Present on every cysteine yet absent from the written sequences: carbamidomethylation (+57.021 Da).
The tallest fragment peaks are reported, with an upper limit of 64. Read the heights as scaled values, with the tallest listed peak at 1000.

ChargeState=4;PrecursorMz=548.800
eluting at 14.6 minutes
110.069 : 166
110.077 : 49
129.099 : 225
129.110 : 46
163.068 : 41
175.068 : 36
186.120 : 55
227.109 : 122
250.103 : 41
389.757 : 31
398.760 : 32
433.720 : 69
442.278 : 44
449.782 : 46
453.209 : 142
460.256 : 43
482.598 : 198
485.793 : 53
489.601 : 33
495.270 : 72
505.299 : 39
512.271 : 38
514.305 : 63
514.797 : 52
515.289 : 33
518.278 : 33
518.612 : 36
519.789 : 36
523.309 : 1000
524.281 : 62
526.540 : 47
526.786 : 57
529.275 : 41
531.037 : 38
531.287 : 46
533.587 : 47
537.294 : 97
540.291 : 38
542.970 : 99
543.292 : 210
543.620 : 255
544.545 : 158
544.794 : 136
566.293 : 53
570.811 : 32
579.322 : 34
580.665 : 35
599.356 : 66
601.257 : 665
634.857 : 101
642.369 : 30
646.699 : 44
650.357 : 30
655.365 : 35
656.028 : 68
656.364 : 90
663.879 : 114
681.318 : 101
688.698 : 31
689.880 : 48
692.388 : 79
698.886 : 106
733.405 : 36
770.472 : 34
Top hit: KQRTQKKAEVEGKDLPEHA
How sure: 0.99
Molecular formula: C93H158N30O31; Calculated monoisotopic mass: 2191.1709 Da; Protein: Heterogeneous nuclear ribonucleoprotein U (HNRNPU, Q00839); Position in protein: 614-632; Specificity: one end was not made by the enzyme
Ion assignments: immonium H = 110.069 | y2 = 227.109 | y8++ = 433.720 | b7++ = 449.782 | y4 = 453.209 | b4 = 514.305 | b14+++ = 542.970 | precursor-NH3++++ = 544.545 | precursor-NH3++++ iso1 = 544.794 | y5 = 566.293 | b15+++ = 580.665 | b10++ = 599.356 | b5 = 642.369 | b11-NH3++ = 655.365 | b17+++ = 656.028 | b17+++ iso1 = 656.364 | b11++ = 663.879 | y6 = 681.318 | y18+++ = 688.698 | b12++ = 692.388 | b6 = 770.472

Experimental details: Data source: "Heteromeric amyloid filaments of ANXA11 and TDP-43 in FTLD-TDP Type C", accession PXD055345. In terms of species, the sample is from Homo sapiens. Sample conditions: material: prefrontal cortex, sarkosyl-insoluble filament extract; clinical group: FTLD-TDP type C; extract: sarkosyl-insoluble, chymotrypsin digest; fraction: 1. The peptides come from proteins digested with chymotrypsin. Fragmentation: HCD; instrument: Q Exactive Plus.